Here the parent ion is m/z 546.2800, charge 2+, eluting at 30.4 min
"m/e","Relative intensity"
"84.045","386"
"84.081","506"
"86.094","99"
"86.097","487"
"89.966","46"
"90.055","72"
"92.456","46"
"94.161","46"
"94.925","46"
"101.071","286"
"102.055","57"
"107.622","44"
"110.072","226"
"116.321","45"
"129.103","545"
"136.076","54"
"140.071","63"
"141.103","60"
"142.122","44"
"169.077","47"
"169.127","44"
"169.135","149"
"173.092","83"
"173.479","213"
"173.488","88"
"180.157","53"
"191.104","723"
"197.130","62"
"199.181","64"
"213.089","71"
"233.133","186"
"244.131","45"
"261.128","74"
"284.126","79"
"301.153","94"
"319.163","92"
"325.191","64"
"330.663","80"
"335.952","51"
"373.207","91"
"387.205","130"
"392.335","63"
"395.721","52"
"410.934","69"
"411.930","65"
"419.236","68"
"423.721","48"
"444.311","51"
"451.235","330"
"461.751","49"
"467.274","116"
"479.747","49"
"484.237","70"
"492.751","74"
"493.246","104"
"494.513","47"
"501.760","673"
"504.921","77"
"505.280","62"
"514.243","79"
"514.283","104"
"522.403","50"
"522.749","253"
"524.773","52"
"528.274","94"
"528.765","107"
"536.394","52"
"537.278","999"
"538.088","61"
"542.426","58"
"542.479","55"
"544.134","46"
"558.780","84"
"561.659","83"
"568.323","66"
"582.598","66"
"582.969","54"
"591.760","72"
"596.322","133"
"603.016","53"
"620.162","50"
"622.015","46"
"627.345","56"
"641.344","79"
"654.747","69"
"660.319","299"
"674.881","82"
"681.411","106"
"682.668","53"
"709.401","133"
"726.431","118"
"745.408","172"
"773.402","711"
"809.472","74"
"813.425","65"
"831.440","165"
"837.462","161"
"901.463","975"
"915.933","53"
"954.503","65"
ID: M[+15.9949]LNRELQTA - 0.99
PTMs: oxidation on M1
Monoisotopic mass: 1090.5441 Da
Share of listed intensity explained: 58%
Bonds covered: 5 of 8
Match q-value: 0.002
Protein match: Integrator complex subunit 1 (INTS1, Q8N201)
Neutral mass: 1090.545 Da
Order taken from the database: M1-L2, N3-E5
Annotation:
E-H2O immonium: 84.045
L/I immonium: 86.097
y1: 90.055
Q immonium: 101.071
E immonium: 102.055
y2-H2O: 173.092
y2: 191.104
b2-CH4SO: 197.130
a2: 233.133
b2: 261.128
y3-H2O: 301.153
y3: 319.163
b5 2+: 330.663
b6 2+: 387.205
b7 2+: 451.235
b4-CH4SO: 467.274
b8-H2O 2+: 492.751
b8-NH3 2+: 493.246
b8 2+: 501.760
b4-NH3: 514.243
prec-CH4SO 2+: 514.283
prec-H2O 2+: 537.278
b5-CH4SO: 596.322
b5: 660.319
b6-CH4SO: 709.401
a6: 745.408
b6: 773.402
y7-H2O: 813.425
y7: 831.440
b7-CH4SO: 837.462
b7: 901.463

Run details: The sample analysed here came from Homo sapiens. Recorded for this sample: run type: fraction series; strain: SK-N-MC expressing HLA-A*02:01; material: cells; health: Ewing sarcoma; treatment: interferon gamma; dose: 100 IU/mL; time: 24 h; extract: HLA class I peptides (bb7.2 immunoprecipitation); fraction: 3. Data were acquired on peptides that had not been treated with a protease. Fragmentation: HCD; instrument: Orbitrap Fusion.